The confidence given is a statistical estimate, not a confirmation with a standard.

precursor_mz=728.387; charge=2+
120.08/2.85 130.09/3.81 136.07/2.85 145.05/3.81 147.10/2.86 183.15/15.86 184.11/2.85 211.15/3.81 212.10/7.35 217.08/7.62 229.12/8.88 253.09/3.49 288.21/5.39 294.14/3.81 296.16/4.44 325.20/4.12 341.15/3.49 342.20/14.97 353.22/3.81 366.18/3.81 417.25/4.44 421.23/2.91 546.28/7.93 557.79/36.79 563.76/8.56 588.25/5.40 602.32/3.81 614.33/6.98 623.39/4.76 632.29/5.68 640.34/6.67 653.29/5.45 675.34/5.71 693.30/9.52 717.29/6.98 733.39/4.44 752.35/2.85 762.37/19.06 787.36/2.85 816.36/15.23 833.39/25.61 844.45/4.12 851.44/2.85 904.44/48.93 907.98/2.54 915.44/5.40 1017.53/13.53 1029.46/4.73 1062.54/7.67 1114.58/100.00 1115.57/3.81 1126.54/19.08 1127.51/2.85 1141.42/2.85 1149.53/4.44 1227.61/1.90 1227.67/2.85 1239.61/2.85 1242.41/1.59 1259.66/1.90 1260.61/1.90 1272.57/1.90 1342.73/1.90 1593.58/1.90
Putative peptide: IDIPIAASEEELR
How sure: almost certain
Close rivals: none found
PTMs: none; Formula: C63H106N16O23; Calculated mass: 1454.7617 Da; Intensity explained: 60%; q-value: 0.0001; Stretches of unproven order: I1-D2, L12-R13
Peak labels: 288.21 y2 +LR, 417.25 y3 +E, 546.28 y4 +E, 675.34 y5 +E, 762.37 y6 +S, 833.39 y7 +A, 904.44 y8 +A, 1017.53 y9 +I, 1114.58 y10 +P, 557.79 y10++, 1227.67 y11 +I, 614.33 y11++, 229.12 b2 +ID, 342.20 b3 +I, 816.36 y7-NH3, 217.08 SE internal

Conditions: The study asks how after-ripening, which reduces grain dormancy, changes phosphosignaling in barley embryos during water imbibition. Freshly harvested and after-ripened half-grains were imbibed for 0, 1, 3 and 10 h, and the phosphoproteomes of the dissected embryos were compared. Embryos from imbibed half-grains were extracted in 8 M urea, digested with Lys-C and trypsin, and SDB-XC desalted. Phosphopeptides were enriched by HAMMOC titania tips and analysed by LC-MS/MS on a TripleTOF 5600. The proteins had been digested by trypsin. The experiment used TripleTOF 5600 as its mass spectrometer.